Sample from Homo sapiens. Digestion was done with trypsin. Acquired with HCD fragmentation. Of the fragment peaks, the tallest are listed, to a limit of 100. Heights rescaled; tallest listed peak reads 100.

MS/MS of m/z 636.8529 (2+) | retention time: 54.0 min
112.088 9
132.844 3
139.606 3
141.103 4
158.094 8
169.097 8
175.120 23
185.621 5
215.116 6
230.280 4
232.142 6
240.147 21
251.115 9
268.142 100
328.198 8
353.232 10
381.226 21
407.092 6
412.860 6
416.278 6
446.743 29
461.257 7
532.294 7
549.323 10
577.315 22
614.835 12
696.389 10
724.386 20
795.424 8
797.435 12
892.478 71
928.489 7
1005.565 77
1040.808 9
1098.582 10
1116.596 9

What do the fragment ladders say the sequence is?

In neutral form, the 2+ precursor at m/z 636.8529 has a mass of 1271.691 Da.

y ladder as read from the C-terminus, with water plus a proton (19.018) as the base:
y1 175.120: +156.102 = R
y2 232.142: +57.022 = G
y 577.315: +345.173 = residues left unassigned
y 724.386: +147.071 = F
y 795.424: +71.038 = A
y 892.478: +97.054 = P
y 1005.565: +113.087 = L/I
From the final y ion to the full peptide (MH+): 267.13 = residues left unassigned

Take a proton (1.007) as the start and read the b series from the N-terminus:
b 268.142: +267.135 = residues left unassigned
b 381.226: +113.084 = L/I
b 549.323: +168.097 = possibly A + P (order not shown)
b 696.389: +147.066 = F
b 797.435: +101.046 = T
b 928.489: +131.054 = M
b 1098.582: +170.093 = possibly A + V, or G + L/I (order not shown)
Interval from the last b ion to the full peptide (MH+ less H2O): 156.11 = R

Joining the ladders at b 928.489 and y 232.142: 113.07 = L/I

Together the steps give [267.135 Da]LPAFTMLGR, with each open stretch written as its mass. L stands for leucine or isoleucine, which have the same mass.

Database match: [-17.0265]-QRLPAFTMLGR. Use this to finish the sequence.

267.135: [-17.0265]-QR, 267.133 by calculation
The peptide's calculated mass is 1271.681 Da.

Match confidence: confident
Assignments:
- 112.088: immonium R-NH3
- 141.103: internal PA-CO
- 158.094: y1-NH3
- 169.097: internal PA
- 175.120: y1
- 215.116: y2-NH3
- 232.142: y2
- 240.147: a2
- 251.115: b2-NH3
- 268.142: b2
- 328.198: y3-NH3
- 353.232: a3
- 381.226: b3
- 446.743: y8²⁺
- 461.257: b4-NH3
- 532.294: b5-NH3
- 549.323: b5
- 577.315: y5
- 696.389: b6
- 724.386: y6
- 795.424: y7
- 797.435: b7
- 892.478: y8
- 928.489: b8
- 1005.565: y9
- 1098.582: b10